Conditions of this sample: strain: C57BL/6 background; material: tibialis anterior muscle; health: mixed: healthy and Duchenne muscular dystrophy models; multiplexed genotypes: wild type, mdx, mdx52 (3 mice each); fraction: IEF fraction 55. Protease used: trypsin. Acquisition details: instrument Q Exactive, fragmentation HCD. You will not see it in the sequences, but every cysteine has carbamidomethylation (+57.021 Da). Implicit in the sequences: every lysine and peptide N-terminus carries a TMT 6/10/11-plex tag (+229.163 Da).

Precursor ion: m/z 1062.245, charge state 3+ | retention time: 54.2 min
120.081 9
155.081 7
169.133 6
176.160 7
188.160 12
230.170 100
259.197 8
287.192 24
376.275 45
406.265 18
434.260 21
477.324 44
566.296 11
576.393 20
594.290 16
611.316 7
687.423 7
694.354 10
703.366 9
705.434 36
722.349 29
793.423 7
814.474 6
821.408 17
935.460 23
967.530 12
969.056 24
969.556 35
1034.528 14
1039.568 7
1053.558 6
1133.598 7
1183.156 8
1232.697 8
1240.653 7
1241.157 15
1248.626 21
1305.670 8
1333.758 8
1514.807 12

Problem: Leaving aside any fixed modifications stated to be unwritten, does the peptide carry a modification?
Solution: The answer is no.

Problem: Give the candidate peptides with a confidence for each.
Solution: GFCQVNVVDRPGPPVGPVIFDEVTK
How sure: confident, 99%

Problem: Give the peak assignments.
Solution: 230.170 cleaved tag, 376.275 y1, 477.324 y2, 705.434 y4, 969.556 y16^2+ isotope, 722.349 b4, 969.056 y16^2+, 287.192 b1, 935.460 b6, 434.260 b2, 1248.626 b9, 576.393 y3, 406.265 a2, 594.290 b3, 1241.157 b21^2+ isotope, 1034.528 b7, 967.530 y6, 566.296 a3, 694.354 b10-17^2+, 120.081 immonium F, 1333.758 y10, 259.197 a1, 687.423 y4-18, 1240.653 b21^2+, 155.081 internal PG, 1133.598 b8

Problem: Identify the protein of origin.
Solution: Titin (Ttn, A2ASS6), residues 18691 to 18715.

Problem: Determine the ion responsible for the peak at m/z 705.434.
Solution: The peak at m/z 705.434 comes from y4, that is, the last 4 residues (EVTK), charge 1+.

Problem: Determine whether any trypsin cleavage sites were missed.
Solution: No.